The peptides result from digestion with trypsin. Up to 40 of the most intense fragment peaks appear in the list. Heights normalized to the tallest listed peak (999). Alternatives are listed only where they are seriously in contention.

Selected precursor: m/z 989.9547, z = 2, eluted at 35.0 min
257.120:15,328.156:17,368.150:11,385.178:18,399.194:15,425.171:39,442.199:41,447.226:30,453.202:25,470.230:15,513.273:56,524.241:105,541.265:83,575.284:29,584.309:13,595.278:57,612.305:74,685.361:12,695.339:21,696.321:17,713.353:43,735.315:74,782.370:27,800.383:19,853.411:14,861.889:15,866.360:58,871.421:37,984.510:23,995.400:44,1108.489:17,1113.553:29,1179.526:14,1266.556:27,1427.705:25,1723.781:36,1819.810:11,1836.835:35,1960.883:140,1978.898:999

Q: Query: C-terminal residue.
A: Arginine, i.e. R.

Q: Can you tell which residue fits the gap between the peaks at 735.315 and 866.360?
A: Measured gap 131.045 versus residue mass 131.040: a match to methionine (M).

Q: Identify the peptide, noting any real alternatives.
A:
1. AANAGGVATSALEMC[+57.0215]QNSAR (confident)

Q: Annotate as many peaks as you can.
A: b3 257.120, b4 328.156, b5-NH3 368.150, b5 385.178, b6-NH3 425.171, b6 442.199, y4 447.226, a7 513.273, b7-NH3 524.241, b7 541.265, y5 575.284, a8 584.309, b8-NH3 595.278, b8 612.305, a9 685.361, b9-H2O 695.339, b9-NH3 696.321, b9 713.353, y6 735.315, b10-H2O 782.370, b10 800.383, b11-H2O 853.411, y17 2+ 861.889, y7 866.360, b11 871.421, b12 984.510, y8 995.400, y9 1108.489, b13 1113.553, y10 1179.526, y11 1266.556, y18-NH3 1819.810, y18 1836.835, prec 1978.898

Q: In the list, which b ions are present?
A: b3, b4, b5, b6, b7, b8, b9, b10, b11, b12 and b13.

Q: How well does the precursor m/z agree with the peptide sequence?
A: The computed m/z is 989.9571; the error is therefore -2.4 ppm.

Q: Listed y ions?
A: y4, y5, y6, y7, y8, y9, y10, y11, y17 and y18.

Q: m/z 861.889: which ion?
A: The peak at m/z 861.889 is y17 2+: the last 17 residues (AGGVATSALEMCQNSAR), charge 2+.